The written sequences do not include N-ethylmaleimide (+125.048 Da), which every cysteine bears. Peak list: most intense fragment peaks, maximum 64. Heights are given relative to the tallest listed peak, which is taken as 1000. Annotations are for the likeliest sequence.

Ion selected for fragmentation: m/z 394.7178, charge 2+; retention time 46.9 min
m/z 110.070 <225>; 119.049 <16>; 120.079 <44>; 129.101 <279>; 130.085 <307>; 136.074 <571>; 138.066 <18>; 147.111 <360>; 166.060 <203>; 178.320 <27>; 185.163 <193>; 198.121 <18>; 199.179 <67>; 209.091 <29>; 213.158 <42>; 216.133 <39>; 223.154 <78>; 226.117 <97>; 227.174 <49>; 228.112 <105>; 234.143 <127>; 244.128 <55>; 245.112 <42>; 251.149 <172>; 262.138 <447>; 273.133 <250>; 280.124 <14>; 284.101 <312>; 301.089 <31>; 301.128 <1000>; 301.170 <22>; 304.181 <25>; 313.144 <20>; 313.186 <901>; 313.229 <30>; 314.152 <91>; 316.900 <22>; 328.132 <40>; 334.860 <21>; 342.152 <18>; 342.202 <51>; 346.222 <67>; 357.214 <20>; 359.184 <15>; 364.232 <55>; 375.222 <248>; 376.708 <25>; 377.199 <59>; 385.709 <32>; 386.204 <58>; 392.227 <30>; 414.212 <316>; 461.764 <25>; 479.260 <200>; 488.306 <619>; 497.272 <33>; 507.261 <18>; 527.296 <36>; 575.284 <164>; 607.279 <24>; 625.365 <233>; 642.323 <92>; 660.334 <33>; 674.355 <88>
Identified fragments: [(147.111, "y1 +K"), (262.138, "y2 +D"), (375.222, "y3 +L"), (488.306, "y4 +L"), (301.128, "b3 +WGG"), (414.212, "b4 +L"), (527.296, "b5 +L"), (642.323, "b6 +D"), (129.101, "y1-18"), (130.085, "y1-17"), (244.128, "y2-18"), (245.112, "y2-17"), (357.214, "y3-18"), (273.133, "a3"), (385.709, "prec-18^2"), (386.204, "prec-17^2"), (199.179, "LL-28 internal"), (227.174, "LL internal"), (342.202, "LLD internal")]
Candidate sequences:
#1 WGGLLDK (prob. 75%)
#2 another sequence or form (prob. 25%)
Measured neutral mass: 787.421 Da

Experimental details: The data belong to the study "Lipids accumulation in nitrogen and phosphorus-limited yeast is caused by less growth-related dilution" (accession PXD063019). Species in the dataset: Yarrowia lipolytica and Rhodotorula toruloides. Experimental condition: strain: IFO0880; material: cells; method: label-free data-dependent acquisition, Orbitrap Fusion Lumos. The digesting enzyme was trypsin. Fragmentation mode: HCD.